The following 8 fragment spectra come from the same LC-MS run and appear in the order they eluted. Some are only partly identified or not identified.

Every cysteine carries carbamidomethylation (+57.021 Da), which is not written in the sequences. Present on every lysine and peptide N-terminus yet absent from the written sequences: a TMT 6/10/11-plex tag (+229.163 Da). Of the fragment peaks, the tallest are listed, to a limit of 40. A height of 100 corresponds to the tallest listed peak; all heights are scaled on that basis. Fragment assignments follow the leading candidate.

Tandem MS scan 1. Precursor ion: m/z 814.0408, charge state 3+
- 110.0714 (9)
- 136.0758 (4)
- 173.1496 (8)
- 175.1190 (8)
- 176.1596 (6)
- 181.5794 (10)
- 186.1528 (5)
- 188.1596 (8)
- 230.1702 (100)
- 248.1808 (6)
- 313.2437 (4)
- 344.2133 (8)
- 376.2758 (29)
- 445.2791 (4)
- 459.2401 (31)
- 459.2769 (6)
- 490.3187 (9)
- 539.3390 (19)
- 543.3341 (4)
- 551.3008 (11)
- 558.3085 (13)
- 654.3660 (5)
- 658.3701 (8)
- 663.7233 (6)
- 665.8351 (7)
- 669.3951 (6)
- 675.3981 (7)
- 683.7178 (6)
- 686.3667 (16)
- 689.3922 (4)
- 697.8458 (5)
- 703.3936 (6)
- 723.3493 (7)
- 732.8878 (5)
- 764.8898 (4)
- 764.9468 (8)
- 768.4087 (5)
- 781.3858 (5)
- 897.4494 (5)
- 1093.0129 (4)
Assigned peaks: 136.0758 [Imm-Y], 230.1702 [cleaved tag], 376.2758 [y1+], 459.2769 [b4++], 539.3390 [y2+], 551.3008 [b6-H3PO4++], 654.3660 [y3+], 665.8351 [b8-H3PO4++], 723.3493 [b9-H3PO4++], 768.4087 [y4+], 781.3858 [p-H3PO4+++], 897.4494 [y5+]
Best hit: SKNES[Phospho]DNDDENDYK - 0.95
Mods: phosphorylation on S5 | Elemental formula: C89[13C]12H158N22[15N]3O42P | Backbone bonds with an ion: 6 of 13 | Order not fixed by the main ion series: S1-E4, S5-D9

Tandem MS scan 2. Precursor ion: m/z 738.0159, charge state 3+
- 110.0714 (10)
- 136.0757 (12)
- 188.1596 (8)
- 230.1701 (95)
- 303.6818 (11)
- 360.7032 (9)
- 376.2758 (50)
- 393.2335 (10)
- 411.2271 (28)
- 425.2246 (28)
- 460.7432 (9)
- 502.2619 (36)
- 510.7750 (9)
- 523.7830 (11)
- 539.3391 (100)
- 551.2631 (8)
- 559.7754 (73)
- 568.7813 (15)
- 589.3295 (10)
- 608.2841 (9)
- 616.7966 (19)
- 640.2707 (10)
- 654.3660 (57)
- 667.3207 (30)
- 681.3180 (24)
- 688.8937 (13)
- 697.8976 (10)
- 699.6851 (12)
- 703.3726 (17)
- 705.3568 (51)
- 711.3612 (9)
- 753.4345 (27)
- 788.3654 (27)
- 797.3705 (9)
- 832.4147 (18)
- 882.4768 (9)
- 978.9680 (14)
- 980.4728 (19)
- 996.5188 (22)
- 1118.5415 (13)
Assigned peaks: 136.0757 [Imm-Y], 230.1701 [cleaved tag], 303.6818 [b3++], 360.7032 [b4++], 376.2758 [y1+], 393.2335 [b1+], 425.2246 [b5++], 460.7432 [b6++], 502.2619 [b7-H3PO4++], 539.3391 [y2+], 559.7754 [b8-H3PO4++], 589.3295 [b3-NH3+], 616.7966 [b9-H3PO4++], 654.3660 [y3+], 681.3180 [b10-H3PO4++], 703.3726 [b4-NH3+], 705.3568 [p-H3PO4+++], 753.4345 [y4+], 788.3654 [b12-H3PO4++], 832.4147 [b5-NH3+], 882.4768 [y5+], 996.5188 [y6+], 1118.5415 [b8-H3PO4+]
Best hit: YGRNEAT[Phospho]DNEVDYK - 0.99
Mods: phosphorylation on T7 | Elemental formula: C86[13C]8H145N22[15N]2O35P | Backbone bonds with an ion: 11 of 13 | Order not fixed by the main ion series: G2-R3, T7-D8

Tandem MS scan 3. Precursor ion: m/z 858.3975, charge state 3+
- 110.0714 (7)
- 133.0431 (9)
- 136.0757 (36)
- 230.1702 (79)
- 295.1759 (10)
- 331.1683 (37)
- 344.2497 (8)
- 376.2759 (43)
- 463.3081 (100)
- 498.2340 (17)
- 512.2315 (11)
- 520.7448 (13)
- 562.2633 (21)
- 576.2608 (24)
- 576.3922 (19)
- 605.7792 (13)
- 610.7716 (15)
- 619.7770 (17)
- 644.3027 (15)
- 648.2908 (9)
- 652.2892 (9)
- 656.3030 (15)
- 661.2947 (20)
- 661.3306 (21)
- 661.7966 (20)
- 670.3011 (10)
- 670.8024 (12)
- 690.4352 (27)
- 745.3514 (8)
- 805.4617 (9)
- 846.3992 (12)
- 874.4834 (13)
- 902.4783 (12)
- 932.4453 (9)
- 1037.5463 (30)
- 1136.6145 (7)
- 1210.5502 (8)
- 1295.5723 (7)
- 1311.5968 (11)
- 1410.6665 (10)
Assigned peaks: 133.0431 [Imm-C(cam)], 136.0757 [Imm-Y], 230.1702 [cleaved tag], 331.1683 [b3++], 376.2759 [y1+], 463.3081 [y2+], 512.2315 [b6++], 576.2608 [b7++], 576.3922 [y3+], 610.7716 [b8-H2O++], 619.7770 [b8++], 644.3027 [b3-NH3+], 661.2947 [b9-H2O++], 661.3306 [b3+], 661.7966 [b9-H2O++ 13C], 670.3011 [b9++], 670.8024 [b9++ 13C], 690.4352 [y4+], 745.3514 [b4-NH3+], 805.4617 [y5+], 846.3992 [b5-NH3+], 874.4834 [y6-H3PO4+], 1037.5463 [y7-H3PO4+], 1136.6145 [y8-H3PO4+]
Best hit: RCDTTCQSTVYS[Phospho]DNISK - 0.99
Mods: phosphorylation on S12 | Elemental formula: C96[13C]8H172N27[15N]2O40PS2 | Backbone bonds with an ion: 10 of 16 | Order not fixed by the main ion series: R1-D3, T4-C6, V10-S12

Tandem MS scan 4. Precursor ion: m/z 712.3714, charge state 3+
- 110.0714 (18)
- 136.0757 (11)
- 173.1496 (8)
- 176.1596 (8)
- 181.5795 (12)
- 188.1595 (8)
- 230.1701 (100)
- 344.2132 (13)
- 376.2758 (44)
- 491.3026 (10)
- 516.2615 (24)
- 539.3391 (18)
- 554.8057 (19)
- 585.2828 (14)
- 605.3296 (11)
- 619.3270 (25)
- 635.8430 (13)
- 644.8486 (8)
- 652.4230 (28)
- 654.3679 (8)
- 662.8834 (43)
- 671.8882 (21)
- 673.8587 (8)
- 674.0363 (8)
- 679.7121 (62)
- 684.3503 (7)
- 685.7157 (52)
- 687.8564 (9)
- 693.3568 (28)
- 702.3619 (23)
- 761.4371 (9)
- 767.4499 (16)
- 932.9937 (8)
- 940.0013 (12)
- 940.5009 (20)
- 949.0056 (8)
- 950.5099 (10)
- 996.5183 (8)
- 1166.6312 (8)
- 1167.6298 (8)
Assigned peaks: 136.0757 [Imm-Y], 230.1701 [cleaved tag], 344.2132 [b1+], 376.2758 [y1+], 516.2615 [b3+], 539.3391 [y2+], 585.2828 [b4-H3PO4+], 635.8430 [b8-H3PO4++], 652.4230 [y3+], 679.7121 [p-H3PO4+++], 684.3503 [b5-H3PO4+], 693.3568 [b9-H3PO4++], 702.3619 [internal KNDD], 761.4371 [y9-H3PO4++], 767.4499 [y4+], 996.5183 [y6+]
Best hit: NGDS[Phospho]VKNDDIYK - 0.99
Mods: phosphorylation on S4 | Elemental formula: C81[13C]12H151N19[15N]3O32P | Backbone bonds with an ion: 7 of 11 | Order not fixed by the main ion series: G2-D3, S4-K6, N7-D8

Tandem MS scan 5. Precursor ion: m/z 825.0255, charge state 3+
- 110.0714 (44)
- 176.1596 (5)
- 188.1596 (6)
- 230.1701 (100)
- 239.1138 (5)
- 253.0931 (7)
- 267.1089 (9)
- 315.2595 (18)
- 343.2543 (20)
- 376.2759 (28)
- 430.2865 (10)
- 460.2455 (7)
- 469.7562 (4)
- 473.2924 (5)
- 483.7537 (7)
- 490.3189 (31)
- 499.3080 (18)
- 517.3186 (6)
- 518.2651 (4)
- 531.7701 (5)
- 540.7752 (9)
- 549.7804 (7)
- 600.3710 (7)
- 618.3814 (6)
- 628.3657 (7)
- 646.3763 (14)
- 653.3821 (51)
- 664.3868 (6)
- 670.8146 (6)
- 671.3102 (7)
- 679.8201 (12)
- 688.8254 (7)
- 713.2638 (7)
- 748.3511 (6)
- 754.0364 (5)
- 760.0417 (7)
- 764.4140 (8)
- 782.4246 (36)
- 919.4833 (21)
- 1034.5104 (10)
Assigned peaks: 110.0714 [Imm-H], 230.1701 [cleaved tag], 239.1138 [internal HE-CO], 253.0931 [internal DH], 267.1089 [internal HE], 315.2595 [a1+], 343.2543 [b1+], 376.2759 [y1+], 430.2865 [b2+], 460.2455 [y5++], 473.2924 [y2-NH3+], 490.3189 [y2+], 499.3080 [b3-H2O+], 517.3186 [b3+], 549.7804 [b8-H3PO4++], 646.3763 [b4-H2O+], 653.3821 [y3+], 664.3868 [b4+], 764.4140 [y4-H2O+], 782.4246 [y4+], 919.4833 [y5+], 1034.5104 [y6+]
Best hit: ISSFHS[Phospho]NNY[Phospho]DHEYNK - 0.95
Mods: phosphorylation on S6 and phosphorylation on Y9 | Elemental formula: C97[13C]8H153N25[15N]2O38P2 | Backbone bonds with an ion: 10 of 14 | Order not fixed by the main ion series: H5-Y9

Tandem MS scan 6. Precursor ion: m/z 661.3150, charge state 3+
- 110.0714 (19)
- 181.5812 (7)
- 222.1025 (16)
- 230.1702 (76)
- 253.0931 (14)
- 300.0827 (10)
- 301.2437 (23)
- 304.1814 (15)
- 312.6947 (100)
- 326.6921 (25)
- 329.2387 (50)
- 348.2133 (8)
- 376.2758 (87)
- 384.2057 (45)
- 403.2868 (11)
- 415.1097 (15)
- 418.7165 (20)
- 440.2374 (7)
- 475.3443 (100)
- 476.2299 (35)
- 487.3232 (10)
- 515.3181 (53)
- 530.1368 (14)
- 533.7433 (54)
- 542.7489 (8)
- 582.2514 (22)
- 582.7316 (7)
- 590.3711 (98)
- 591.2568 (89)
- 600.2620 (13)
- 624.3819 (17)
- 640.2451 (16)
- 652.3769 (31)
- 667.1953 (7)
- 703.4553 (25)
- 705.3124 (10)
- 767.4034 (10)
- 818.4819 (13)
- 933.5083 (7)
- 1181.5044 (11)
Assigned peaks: 110.0714 [Imm-H], 230.1702 [cleaved tag], 253.0931 [internal HD], 301.2437 [a1+], 326.6921 [b3++], 329.2387 [b1+], 376.2758 [y1+], 384.2057 [b4++], 418.7165 [b5-H3PO4++], 475.3443 [y2+], 476.2299 [b6-H3PO4++], 487.3232 [a2+], 515.3181 [b2+], 533.7433 [b7-H3PO4++], 582.7316 [b7++], 590.3711 [y3+], 591.2568 [b8-H3PO4++], 624.3819 [a3+], 640.2451 [b8++], 652.3769 [b3+], 703.4553 [y4+], 705.3124 [b10-H3PO4++], 767.4034 [b4+], 818.4819 [y5+], 933.5083 [y6+], 1181.5044 [b8-H3PO4+]
Best hit: VWHDS[Phospho]DDDIDVK - 0.99
Mods: phosphorylation on S5 | Elemental formula: C78[13C]8H131N18[15N]2O31P | Backbone bonds with an ion: 10 of 11 | Order not fixed by the main ion series: S5-D6

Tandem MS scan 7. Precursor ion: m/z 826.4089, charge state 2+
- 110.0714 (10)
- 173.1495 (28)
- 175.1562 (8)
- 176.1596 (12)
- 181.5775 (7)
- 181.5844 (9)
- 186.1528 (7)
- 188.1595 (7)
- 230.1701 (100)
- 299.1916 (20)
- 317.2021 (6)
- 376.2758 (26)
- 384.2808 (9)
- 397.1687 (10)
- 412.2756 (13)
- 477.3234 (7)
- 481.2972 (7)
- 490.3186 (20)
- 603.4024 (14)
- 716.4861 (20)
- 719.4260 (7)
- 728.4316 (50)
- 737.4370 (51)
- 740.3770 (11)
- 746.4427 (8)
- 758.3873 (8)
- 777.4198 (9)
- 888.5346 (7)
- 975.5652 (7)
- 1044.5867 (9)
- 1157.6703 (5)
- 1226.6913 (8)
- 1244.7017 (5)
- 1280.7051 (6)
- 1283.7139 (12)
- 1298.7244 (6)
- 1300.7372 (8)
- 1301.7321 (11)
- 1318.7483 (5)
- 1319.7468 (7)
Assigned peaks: 230.1701 [cleaved tag], 376.2758 [y1+], 397.1687 [b1+], 412.2756 [b2-H3PO4+], 490.3186 [y2+], 603.4024 [y3+], 716.4861 [y4+], 777.4198 [p-H3PO4++], 888.5346 [y6+], 975.5652 [y7+], 1044.5867 [y8-H3PO4+], 1157.6703 [y9-H3PO4+]
Best hit: S[Phospho]IS[Phospho]SGDLLNK - 0.90 / S[Phospho]ISS[Phospho]GDLLNK - 0.05
The site of the modification is ambiguous.
Mods: phosphorylation on S1 and phosphorylation on S3 | Elemental formula: C59[13C]8H118N14[15N]2O27P2 | Backbone bonds with an ion: 7 of 9 | Order not fixed by the main ion series: I2-S3, G5-D6

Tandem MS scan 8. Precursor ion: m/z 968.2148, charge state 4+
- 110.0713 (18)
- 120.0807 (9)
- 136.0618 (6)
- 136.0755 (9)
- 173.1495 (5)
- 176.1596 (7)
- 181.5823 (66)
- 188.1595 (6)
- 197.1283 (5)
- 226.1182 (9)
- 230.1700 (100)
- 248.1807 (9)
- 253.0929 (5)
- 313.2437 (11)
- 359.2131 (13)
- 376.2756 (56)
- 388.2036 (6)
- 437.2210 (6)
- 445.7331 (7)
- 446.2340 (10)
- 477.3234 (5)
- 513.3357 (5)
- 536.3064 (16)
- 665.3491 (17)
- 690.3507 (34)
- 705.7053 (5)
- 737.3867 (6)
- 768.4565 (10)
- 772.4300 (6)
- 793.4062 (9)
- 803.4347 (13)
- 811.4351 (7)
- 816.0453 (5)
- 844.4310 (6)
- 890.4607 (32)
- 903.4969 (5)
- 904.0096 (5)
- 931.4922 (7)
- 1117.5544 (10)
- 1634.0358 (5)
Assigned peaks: 120.0807 [Imm-F], 226.1182 [internal PQ], 230.1700 [cleaved tag], 359.2131 [b1+], 376.2756 [y1+], 388.2036 [y4-H2O++], 437.2210 [y5-NH3++], 445.7331 [y5++], 536.3064 [y2+], 665.3491 [y3+], 690.3507 [b4+], 793.4062 [y4+], 803.4347 [b5+], 890.4607 [y5+], 903.4969 [a6+], 931.4922 [b6+], 1117.5544 [b8+]
Best hit: ETTEIQGEIM[Oxidation]GETKS[Phospho]SIEADFEPQECK - 0.35 / ETTEIQGEIM[Oxidation]GETKSS[Phospho]IEADFEPQECK - 0.35 / ETTEIQGEIM[Oxidation]GET[Phospho]KSSIEADFEPQECK - 0.20
The site of the modification is ambiguous.

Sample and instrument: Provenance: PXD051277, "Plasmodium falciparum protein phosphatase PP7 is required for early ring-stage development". Material from Plasmodium falciparum 3D7 was analysed. Sample details: strain: 3D7 DiCre PP7-HA:loxP; material: schizonts (saponin-lysed parasite pellet); medium: RPMI 1640 with Albumax II in human erythrocytes; extract: SMOAC phosphopeptide enrichment, basic reversed-phase fractionation; tmt channels: vehicle (DMSO) vs rapamycin-induced PP7 disruption, 5 each; fraction: fraction 4. Proteins were cut into peptides with trypsin. The spectra come from Orbitrap Eclipse, and fragmentation was by HCD.